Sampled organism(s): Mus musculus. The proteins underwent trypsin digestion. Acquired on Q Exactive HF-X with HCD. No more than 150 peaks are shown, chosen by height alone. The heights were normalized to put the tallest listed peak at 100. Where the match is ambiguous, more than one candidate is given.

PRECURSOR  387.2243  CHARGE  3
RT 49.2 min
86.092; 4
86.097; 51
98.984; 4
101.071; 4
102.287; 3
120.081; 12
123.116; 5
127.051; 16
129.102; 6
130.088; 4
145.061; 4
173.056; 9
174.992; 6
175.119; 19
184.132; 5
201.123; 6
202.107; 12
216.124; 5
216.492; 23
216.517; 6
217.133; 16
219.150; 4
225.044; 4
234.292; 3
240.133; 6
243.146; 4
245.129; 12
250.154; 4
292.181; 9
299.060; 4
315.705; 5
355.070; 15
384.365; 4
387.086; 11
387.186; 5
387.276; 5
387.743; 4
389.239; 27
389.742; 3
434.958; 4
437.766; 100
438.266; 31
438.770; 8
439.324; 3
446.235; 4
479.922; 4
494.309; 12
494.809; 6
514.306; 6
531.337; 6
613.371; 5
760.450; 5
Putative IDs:
1. GDLPFVVTRR	0.99
Theoretical neutral mass: 1158.6509 Da
Mass error: +0.1 ppm
Share of listed intensity explained: 65%
Cleavages seen: 6 of 9
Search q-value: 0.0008
Protein: Myosin-9 (Myh9, Q8VDD5)
Protein positions: 1924-1933
Neutral mass: 1158.651 Da
Order not shown by the fragments: G1-D2, V7-R9
Matched peaks: immonium L/I 86.097 | immonium F 120.081 | a2 145.061 | b2 173.056 | y1 175.119 | VT internal 201.123 | PF-CO internal 217.133 | PF internal 245.129 | y7+++ 292.181 | y5++ 315.705 | y6++ 389.239 | y6++ M+1 389.742 | y7++ 437.766 | y7++ M+1 438.266 | y7++ M+2 438.770 | y8++ 494.309 | y8++ M+1 494.809 | y4-NH3 514.306 | y4 531.337 | y5-NH3 613.371 | y6-NH3 760.450